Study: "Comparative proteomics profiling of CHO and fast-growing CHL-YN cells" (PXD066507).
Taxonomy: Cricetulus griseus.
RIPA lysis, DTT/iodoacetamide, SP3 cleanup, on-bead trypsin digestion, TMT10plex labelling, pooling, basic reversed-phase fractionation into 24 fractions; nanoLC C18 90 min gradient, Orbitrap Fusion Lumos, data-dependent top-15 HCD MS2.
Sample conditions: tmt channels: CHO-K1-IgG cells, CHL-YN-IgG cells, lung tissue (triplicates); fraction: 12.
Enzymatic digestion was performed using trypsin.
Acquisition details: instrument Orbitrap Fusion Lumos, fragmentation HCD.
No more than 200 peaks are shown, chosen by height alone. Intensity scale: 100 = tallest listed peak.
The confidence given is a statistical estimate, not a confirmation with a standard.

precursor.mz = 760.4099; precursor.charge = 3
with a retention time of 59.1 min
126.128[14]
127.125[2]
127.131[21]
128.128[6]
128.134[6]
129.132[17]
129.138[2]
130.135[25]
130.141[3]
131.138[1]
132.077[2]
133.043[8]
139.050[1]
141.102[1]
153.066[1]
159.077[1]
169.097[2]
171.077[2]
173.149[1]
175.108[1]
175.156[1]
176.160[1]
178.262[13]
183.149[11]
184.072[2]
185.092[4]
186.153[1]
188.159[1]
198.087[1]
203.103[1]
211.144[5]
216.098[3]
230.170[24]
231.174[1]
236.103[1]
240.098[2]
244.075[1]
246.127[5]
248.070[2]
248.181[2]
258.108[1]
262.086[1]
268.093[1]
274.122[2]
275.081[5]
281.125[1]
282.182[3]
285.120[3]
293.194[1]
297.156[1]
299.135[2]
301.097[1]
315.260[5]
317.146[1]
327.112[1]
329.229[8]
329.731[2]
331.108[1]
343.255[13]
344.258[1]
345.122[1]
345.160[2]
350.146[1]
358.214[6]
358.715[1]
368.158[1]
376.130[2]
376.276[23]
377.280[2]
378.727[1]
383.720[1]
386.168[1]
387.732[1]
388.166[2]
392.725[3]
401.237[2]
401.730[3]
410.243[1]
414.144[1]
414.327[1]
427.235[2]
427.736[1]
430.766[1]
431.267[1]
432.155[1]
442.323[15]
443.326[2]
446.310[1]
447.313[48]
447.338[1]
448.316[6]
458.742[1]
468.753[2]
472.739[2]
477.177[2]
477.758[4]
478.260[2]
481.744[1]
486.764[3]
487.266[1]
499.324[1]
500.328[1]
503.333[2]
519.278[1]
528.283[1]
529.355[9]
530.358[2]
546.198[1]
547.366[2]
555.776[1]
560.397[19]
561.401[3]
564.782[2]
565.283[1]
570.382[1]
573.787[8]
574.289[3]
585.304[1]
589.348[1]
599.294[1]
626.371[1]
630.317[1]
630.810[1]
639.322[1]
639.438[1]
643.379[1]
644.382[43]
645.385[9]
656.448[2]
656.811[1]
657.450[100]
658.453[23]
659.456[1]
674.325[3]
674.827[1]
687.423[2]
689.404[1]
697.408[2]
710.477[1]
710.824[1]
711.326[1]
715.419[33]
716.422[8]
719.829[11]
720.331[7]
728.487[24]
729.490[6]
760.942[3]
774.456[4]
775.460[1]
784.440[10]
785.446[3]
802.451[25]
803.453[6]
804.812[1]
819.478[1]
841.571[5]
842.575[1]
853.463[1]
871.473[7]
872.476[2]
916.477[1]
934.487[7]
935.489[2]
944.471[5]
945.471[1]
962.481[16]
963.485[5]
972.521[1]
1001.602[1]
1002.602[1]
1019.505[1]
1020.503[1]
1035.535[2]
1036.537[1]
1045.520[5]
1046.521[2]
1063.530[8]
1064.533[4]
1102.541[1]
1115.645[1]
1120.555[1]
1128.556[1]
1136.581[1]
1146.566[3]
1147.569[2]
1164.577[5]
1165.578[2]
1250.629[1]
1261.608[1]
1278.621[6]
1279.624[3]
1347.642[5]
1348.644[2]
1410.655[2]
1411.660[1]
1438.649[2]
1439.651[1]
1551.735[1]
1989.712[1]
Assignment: [TMT6plex]-IVSNASC[Carbamidomethyl]TTDC[Carbamidomethyl]LAPLAK[TMT6plex], firm, 99%
PTMs: a TMT 6/10/11-plex tag on the N-terminus, carbamidomethylation on C7, carbamidomethylation on C11 and a TMT 6/10/11-plex tag on K17
Elemental formula: C91[13C]8H169N23[15N]2O31S2
Calculated monoisotopic mass: 2278.2067 Da
Error: +0.5 ppm
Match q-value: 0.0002
From protein: glyceraldehyde-3-phosphate dehydrogenase (phosphorylating) (I79_016405, G3HZA8)
Residues: 17-33
Organism: Cricetulus griseus
Order not fixed by the main ion series: N4-D10
What each peak is: 376.276 y1, 447.313 y2, 560.397 y3, 657.450 y4, 329.229 y4^2, 728.487 y5, 841.571 y6, 1001.602 y7, 343.255 b1, 442.323 b2, 529.355 b3, 1278.621 b10, 1438.649 b11, 1551.735 b12, 639.438 y4-18, 626.371 b4-17, 697.408 b5-17, 784.440 b6-17, 944.471 b7-17, 1045.520 b8-17, 1146.566 b9-17, 315.260 a1, 414.327 a2, 1250.629 a10, 1410.655 a11, 141.102 internal AP-28, 159.077 internal AS, 169.097 internal AP, 175.108 internal TT-28, 183.149 internal PL-28, 185.092 internal TT-18, 203.103 internal TT, 211.144 internal PL, 244.075 internal C[Carbamidomethyl]T-18, 246.127 internal C[Carbamidomethyl]L-28, 248.070 internal SC[Carbamidomethyl], 262.086 internal C[Carbamidomethyl]T, 274.122 internal C[Carbamidomethyl]L, 282.182 internal LAP, 345.160 internal C[Carbamidomethyl]LA, 133.043 immonium C(cam), 230.170 cleaved tag, 126.128 tag reporter, 127.125 tag reporter, 127.131 tag reporter, 128.128 tag reporter, 128.134 tag reporter, 129.132 tag reporter, 129.138 tag reporter, 130.135 tag reporter, 130.141 tag reporter, 131.138 tag reporter, 231.174 cleaved tag+i, 329.731 y4^2+i, 344.258 b1+i, 377.280 y1+i, 443.326 b2+i, 448.316 y2+i, 530.358 b3+i, 561.401 y3+i, 658.453 y4+i, 659.456 y4+2i, 729.490 y5+i, 785.446 b6-17+i, 842.575 y6+i, 945.471 b7-17+i, 1002.602 y7+i, 1046.521 b8-17+i, 1147.569 b9-17+i, 1279.624 b10+i, 1411.660 a11+i, 1439.651 b11+i